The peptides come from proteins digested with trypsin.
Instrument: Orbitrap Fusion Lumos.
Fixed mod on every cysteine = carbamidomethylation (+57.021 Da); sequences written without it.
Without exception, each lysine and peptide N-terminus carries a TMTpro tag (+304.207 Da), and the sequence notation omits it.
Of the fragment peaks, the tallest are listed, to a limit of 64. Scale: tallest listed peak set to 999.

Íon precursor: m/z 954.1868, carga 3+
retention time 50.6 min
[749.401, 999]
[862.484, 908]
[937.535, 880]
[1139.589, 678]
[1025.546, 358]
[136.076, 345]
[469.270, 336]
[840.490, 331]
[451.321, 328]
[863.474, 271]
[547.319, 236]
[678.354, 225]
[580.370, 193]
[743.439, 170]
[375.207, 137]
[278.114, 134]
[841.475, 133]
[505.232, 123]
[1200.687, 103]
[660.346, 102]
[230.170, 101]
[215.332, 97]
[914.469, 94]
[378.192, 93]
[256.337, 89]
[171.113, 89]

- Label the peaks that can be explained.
  451.321	y1
580.370	y2
743.439	y3
840.490	y4
937.535	y5
469.270	y5^2
547.319	b2
678.354	b3
749.401	b4
862.484	b5
1025.546	b6
1139.589	b7
660.346	b3-H2O
278.114	int YN
136.076	imm. Y

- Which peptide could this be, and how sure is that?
  QNMAIYNPTMGVSVLPPYEK, confident, 99%

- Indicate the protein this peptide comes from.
  Nectin-1 (Nectin1, Q9JKF6), residues 76 to 95.

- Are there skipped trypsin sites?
  It has none.

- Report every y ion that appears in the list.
  y1, y2, y3, y4 and y5.

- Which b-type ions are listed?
  b2, b3, b4, b5, b6 and b7.